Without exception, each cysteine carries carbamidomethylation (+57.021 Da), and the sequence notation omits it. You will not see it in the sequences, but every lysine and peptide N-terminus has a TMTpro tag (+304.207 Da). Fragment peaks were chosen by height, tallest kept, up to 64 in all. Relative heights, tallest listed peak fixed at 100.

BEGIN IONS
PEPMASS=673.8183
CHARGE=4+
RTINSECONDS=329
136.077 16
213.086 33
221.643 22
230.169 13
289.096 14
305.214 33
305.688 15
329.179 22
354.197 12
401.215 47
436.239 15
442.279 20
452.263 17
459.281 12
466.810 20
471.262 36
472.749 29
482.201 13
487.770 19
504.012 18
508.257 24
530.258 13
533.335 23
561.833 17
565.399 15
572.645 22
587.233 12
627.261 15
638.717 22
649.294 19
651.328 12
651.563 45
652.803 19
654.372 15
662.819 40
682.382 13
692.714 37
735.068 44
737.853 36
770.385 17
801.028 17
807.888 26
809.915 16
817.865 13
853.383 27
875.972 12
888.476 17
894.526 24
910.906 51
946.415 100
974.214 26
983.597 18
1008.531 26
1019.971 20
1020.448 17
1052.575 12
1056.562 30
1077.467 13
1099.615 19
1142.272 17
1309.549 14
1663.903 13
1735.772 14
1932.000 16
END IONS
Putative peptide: HPDFADACGLMNN(+0.98)NIEEQRR
Probability: 80%
Next best: HPDFADACGLMN(+0.98)NNIEEQRR, probability 10%; HPDFADACGLMNNN(+0.98)IEEQRR, probability 5%
The peaks do not settle the modification site.
From protein: Dynamin-1-like protein (DNM1L, O00429)
Taxon: Homo sapiens
Precursor neutral mass: 2691.244 Da
Peak labels, assuming the first: b(1)++ at 221.643; ACG internal at 289.096; intact tag at 305.214; b(4)++ at 401.215; b(1) at 442.279; y(3) at 459.281; y(7)++ at 472.749; y(8)++ at 530.258; y(10)++ at 652.803; y(12)++ at 737.853; y(13)++ at 817.865; y(14)++ at 853.383; y(15)++ at 910.906; y(16)++ at 946.415; y(17)++ at 1019.971; y(18)++ at 1077.467

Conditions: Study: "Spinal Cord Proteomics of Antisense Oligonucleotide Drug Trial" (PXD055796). Sample: Homo sapiens. The sample: run type: fraction series; material: spinal cord tissue; extract: high-pH reversed-phase peptide fraction; fraction: 49. Proteins were cut into peptides with trypsin. Fragmentation was carried out by HCD, with Orbitrap Astral as the instrument.